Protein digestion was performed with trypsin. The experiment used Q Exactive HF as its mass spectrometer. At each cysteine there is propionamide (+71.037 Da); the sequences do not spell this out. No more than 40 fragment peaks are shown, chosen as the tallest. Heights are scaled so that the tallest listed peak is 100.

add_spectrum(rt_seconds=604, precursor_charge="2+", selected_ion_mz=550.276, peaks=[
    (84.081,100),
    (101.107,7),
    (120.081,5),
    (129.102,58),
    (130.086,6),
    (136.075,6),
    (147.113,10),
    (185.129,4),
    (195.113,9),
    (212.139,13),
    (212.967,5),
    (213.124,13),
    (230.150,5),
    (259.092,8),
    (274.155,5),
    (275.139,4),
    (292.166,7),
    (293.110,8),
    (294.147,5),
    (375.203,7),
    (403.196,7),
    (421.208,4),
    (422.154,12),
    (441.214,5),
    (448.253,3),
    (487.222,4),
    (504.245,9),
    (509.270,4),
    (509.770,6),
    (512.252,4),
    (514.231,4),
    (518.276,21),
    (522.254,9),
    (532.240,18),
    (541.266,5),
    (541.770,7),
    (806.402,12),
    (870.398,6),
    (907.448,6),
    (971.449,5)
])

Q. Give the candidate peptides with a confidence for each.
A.
- KTTQEAFM[Oxidation]K [99%]

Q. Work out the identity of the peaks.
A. 84.081 [K-NH3 immonium], 129.102 [y1-H2O], 518.276 [prec-CH4SO 2+], 213.124 [b2-NH3], 212.139 [b2-H2O], 806.402 [b7], 147.113 [y1], 101.107 [a1], 870.398 [y7], 907.448 [y8-CH4SO], 130.086 [y1-NH3], 230.150 [b2], 971.449 [y8], 294.147 [y2], 441.214 [y3], 541.266 [prec-H2O 2+], 120.081 [F immonium], 512.252 [y4], 448.253 [y4-CH4SO]

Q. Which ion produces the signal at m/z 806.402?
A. m/z 806.402 is b7: the first 7 residues (KTTQEAF), charge 1+.

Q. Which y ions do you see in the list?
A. y1, y2, y3, y4, y7 and y8.

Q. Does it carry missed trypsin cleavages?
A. The number of missed sites is 1: after K1.

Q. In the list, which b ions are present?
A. b2 and b7.